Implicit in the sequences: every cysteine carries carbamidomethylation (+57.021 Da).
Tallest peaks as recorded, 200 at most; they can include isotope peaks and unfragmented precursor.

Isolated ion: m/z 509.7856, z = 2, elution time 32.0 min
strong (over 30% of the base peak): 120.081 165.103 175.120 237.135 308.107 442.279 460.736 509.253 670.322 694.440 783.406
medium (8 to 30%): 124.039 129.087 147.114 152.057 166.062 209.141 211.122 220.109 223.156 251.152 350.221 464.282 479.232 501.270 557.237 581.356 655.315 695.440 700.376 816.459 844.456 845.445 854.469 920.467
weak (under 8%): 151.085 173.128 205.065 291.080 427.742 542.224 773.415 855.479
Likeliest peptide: FCIRPVAR
Confidence in the match: probable
Modifications: only the fixed ones | Elemental formula: C45H75N15O10S | Bonds covered: 4 of 7 | From protein: Uroporphyrinogen decarboxylase (hemE, Q57AJ2) | Observed mass: 1017.557 Da | Residues whose order the peaks leave open: F1-C2, I3-R4, P5-V6
Ions assigned: 120.081 is F immonium, 175.120 is y1, 308.107 is b2, 427.742 is y7-NH3 2+, 442.279 is y4, 501.270 is parent-NH3 2+, 581.356 is y5-NH3, 694.440 is y6-NH3, 695.440 is y6-NH3 iso1, 773.415 is b6, 816.459 is a7, 844.456 is b7, 854.469 is y7-NH3, 855.479 is y7-NH3 iso1

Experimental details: Source species: Brucella abortus. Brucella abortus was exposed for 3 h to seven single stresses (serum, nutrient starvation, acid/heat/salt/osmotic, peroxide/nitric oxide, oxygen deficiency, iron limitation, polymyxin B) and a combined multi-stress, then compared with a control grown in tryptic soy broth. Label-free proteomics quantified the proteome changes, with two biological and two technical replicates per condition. The sample: strain: 104-M; material: cells. Digestion protease: trypsin. Measurements were performed with Q Exactive as the instrument.